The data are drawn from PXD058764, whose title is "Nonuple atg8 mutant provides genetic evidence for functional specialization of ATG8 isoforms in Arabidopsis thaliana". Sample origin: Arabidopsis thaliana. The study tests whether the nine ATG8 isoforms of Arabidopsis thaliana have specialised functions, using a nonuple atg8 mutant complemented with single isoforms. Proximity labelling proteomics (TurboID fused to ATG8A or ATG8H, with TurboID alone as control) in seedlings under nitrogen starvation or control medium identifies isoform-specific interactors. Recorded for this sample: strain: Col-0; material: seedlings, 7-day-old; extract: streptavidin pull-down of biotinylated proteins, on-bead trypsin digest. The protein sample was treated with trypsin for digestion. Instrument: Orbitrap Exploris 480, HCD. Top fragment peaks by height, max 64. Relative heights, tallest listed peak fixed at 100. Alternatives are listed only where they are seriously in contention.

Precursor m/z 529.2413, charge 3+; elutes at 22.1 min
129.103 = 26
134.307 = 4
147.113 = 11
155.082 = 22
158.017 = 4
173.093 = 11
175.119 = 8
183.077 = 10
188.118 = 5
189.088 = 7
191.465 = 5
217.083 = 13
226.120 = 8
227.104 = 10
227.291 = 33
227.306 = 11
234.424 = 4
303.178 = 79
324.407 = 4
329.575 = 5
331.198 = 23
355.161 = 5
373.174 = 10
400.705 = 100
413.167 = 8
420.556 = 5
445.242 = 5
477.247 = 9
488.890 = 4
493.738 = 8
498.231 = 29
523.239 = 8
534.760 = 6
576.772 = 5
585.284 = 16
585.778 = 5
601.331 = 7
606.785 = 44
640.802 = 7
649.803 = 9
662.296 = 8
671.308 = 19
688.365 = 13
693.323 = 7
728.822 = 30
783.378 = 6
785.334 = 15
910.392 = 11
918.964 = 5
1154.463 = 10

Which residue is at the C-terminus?
Lysine, written K.

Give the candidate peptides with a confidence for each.
EASETDHQSGVNPSK
Probability: 0.99

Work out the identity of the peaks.
129.103 y(1)-H2O
147.113 y(1)
173.093 a(2)
183.077 b(2)-H2O
331.198 y(3)
445.242 y(4)
477.247 y(9)++
523.239 precursor-H2O+++
534.760 y(10)++
576.772 y(11)-NH3++
585.284 y(11)++
601.331 y(6)
640.802 y(12)-H2O++
649.803 y(12)++
688.365 y(7)
693.323 y(13)++